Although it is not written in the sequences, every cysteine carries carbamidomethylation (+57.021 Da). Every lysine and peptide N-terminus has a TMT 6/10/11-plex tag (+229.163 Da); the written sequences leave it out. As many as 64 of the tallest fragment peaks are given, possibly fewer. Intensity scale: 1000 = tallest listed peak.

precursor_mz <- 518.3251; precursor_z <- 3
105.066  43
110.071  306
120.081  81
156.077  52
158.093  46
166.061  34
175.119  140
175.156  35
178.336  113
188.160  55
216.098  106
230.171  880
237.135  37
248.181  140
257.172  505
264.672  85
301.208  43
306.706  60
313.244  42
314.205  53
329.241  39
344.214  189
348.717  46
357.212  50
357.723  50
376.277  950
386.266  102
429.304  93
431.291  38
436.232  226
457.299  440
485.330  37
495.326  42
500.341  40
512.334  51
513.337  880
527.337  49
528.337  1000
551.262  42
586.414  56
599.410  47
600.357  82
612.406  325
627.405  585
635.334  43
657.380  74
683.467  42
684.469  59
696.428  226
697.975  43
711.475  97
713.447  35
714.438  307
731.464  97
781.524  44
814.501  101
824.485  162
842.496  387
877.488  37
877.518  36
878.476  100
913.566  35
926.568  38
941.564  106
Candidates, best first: {"NLAVSQVVHK": 0.99}
Precursor error: +2.1 ppm
Matched intensity: 77%
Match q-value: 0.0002
Neutral mass: 1551.953 Da
Order taken from the database: none
Assigned peaks: 376.28 = y1, 513.34 = y2, 257.17 = y2^2+, 612.41 = y3, 306.71 = y3^2+, 711.48 = y4, 926.57 = y6, 344.21 = b1, 457.30 = b2, 528.34 = b3, 627.41 = b4, 714.44 = b5, 842.50 = b6, 941.56 = b7, 495.33 = y2-18, 696.43 = b5-18, 824.49 = b6-18, 429.30 = a2, 500.34 = a3, 599.41 = a4, 814.50 = a6, 913.57 = a7, 216.10 = internal SQ, 237.14 = internal VH, 110.07 = imm H, 230.17 = intact tag

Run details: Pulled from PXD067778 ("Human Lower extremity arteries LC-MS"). The biological material was derived from Homo sapiens. Cleavage enzyme: trypsin. Instrument: TripleTOF 5600, HCD.